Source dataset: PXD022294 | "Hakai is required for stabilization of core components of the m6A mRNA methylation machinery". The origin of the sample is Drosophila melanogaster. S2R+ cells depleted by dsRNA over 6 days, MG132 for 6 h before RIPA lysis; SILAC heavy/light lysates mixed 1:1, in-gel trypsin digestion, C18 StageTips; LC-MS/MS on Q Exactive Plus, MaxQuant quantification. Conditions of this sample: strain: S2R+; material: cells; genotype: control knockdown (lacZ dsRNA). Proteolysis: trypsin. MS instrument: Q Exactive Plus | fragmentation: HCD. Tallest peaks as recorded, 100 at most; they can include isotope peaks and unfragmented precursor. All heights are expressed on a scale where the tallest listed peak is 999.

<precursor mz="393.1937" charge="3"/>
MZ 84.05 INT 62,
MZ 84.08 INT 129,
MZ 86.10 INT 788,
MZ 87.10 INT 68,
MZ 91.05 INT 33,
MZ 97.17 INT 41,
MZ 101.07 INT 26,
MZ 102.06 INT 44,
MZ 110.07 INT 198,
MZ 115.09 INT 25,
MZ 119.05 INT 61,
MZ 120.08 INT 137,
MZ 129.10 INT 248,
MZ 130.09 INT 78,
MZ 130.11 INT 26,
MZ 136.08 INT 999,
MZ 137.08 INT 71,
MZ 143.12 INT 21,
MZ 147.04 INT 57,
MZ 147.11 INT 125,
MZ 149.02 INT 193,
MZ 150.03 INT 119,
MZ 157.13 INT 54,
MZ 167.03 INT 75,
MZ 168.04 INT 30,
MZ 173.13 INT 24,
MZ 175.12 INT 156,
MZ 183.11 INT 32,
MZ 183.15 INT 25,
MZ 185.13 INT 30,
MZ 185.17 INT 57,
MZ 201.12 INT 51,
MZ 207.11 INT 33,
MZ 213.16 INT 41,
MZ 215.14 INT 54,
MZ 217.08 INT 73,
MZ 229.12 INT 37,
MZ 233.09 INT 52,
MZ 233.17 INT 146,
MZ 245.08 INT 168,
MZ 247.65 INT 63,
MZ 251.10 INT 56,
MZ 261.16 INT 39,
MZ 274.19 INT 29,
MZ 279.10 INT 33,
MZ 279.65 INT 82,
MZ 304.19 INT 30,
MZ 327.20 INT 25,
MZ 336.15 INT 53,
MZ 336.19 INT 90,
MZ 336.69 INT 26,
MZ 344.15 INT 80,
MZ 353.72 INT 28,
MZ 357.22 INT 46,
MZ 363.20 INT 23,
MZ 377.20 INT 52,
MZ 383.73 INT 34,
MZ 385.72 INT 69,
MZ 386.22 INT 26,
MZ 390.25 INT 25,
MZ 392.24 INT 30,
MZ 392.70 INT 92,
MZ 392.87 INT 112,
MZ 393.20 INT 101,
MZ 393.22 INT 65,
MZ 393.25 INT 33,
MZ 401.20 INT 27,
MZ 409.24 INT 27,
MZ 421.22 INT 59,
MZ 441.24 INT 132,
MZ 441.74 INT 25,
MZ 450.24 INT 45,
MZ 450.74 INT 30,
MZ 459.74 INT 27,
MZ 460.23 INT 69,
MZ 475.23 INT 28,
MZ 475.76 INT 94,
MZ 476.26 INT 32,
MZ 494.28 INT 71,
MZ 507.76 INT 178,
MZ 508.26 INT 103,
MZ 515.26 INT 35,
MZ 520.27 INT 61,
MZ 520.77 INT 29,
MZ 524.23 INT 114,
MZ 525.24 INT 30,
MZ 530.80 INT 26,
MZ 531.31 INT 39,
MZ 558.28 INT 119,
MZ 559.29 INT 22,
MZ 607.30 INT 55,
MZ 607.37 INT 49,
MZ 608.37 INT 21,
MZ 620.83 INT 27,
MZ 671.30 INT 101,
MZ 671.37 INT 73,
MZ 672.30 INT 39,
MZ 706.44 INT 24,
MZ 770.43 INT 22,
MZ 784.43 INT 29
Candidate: YDEVLHM(ox)VR (very high, 99%)
Mods: oxidation on M7; Elemental formula: C51H80N14O16S; Calculated monoisotopic mass: 1176.5597 Da; Precursor error: -0.4 ppm; Intensity explained: 58%; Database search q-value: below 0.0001; Measured neutral mass: 1176.559 Da; Residues whose order the peaks leave open: none
Labelled peaks: 84.05 [immonium E-H2O] | 86.10 [immonium L/I] | 87.10 [immonium L/I isotope] | 102.06 [immonium E] | 110.07 [immonium H] | 136.08 [immonium Y] | 137.08 [immonium Y isotope] | 175.12 [y1] | 185.17 [int. VL-CO] | 201.12 [int. EV-CO] | 213.16 [int. VL] | 217.08 [int. DE-CO] | 229.12 [int. EV] | 245.08 [int. DE] | 247.65 [y4-CH4SO²⁺] | 251.10 [a2] | 274.19 [y2] | 279.10 [b2] | 279.65 [y4²⁺] | 304.19 [y5-CH4SO²⁺] | 336.19 [y5²⁺] | 336.69 [y5²⁺ isotope] | 344.15 [int. DEV] | 353.72 [y6-CH4SO²⁺] | 357.22 [y3-CH4SO] | 385.72 [y6²⁺] | 386.22 [y6²⁺ isotope] | 421.22 [y3] | 441.24 [y7-H2O²⁺] | 450.24 [y7²⁺] | 450.74 [y7²⁺ isotope] | 475.76 [y8-CH4SO²⁺] | 476.26 [y8-CH4SO²⁺ isotope] | 494.28 [y4-CH4SO] | 507.76 [y8²⁺] | 508.26 [y8²⁺ isotope] | 558.28 [y4] | 559.29 [y4 isotope] | 607.37 [y5-CH4SO] | 608.37 [y5-CH4SO isotope] | 671.37 [y5] | 706.44 [y6-CH4SO] | 770.43 [y6]